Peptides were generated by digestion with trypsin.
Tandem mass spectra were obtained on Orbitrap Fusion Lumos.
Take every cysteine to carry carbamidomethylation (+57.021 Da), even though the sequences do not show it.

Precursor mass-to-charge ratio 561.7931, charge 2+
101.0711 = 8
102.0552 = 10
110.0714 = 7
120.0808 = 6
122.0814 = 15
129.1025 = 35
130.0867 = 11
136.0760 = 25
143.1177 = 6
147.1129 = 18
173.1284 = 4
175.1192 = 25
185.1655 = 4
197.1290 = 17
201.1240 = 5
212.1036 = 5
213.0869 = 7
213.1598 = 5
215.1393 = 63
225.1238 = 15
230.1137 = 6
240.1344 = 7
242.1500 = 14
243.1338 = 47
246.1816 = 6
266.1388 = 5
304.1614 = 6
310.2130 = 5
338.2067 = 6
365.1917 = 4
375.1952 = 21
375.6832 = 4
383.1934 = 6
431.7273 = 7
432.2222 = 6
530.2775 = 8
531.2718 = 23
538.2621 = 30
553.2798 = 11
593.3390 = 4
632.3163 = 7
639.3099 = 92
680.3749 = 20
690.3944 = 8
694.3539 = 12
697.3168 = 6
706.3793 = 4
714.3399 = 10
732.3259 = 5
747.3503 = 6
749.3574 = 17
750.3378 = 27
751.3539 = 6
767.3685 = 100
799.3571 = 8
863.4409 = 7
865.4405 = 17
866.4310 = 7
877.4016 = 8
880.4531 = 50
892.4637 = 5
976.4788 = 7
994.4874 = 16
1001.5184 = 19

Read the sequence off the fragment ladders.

Precursor: m/z 561.7931; charge: 2+; neutral mass: 1121.572 Da.

Starting from water plus a proton (19.018), the y series reads from the C-terminus:
y1 175.1192: +156.1014 = R
y2 304.1614: +129.0422 = E
y3 375.1952: +71.0338 = A
y4 538.2621: +163.0669 = Y
y5 639.3099: +101.0478 = T
y6 767.3685: +128.0586 = Q
y7 880.4531: +113.0846 = L/I
MH+ minus the last y ion: 242.13 = a gap (could be E + L/I, or K + N, in either order)

That gives (242.13 Da)LQTYAER; these steps do not settle the rest. Any L could be I.

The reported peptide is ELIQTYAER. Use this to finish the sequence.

242.13 Da is EL, whose residues add up to 242.127.
Whole peptide: calculated 1121.572 Da, measured 1121.572.

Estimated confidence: 0.99
Fragment ions:
- 101.0711: immonium Q
- 102.0552: a1
- 136.0760: immonium Y
- 175.1192: y1
- 212.1036: int QT-H2O
- 215.1393: a2
- 225.1238: b2-H2O
- 230.1137: int QT
- 242.1500: int IQ
- 243.1338: b2
- 304.1614: y2
- 338.2067: b3-H2O
- 375.1952: y3
- 431.7273: y7-H2O 2+
- 538.2621: y4
- 553.2798: precursor-NH3 2+
- 639.3099: y5
- 749.3574: y6-H2O
- 750.3378: y6-NH3
- 767.3685: y6
- 880.4531: y7
Further peaks fit a co-eluting peptide: INHTVELEDTPCVR (3+, m/z 561.61): b3 365.1917, y4 531.2718, y5 632.3163, b6 694.3539, y6 747.3503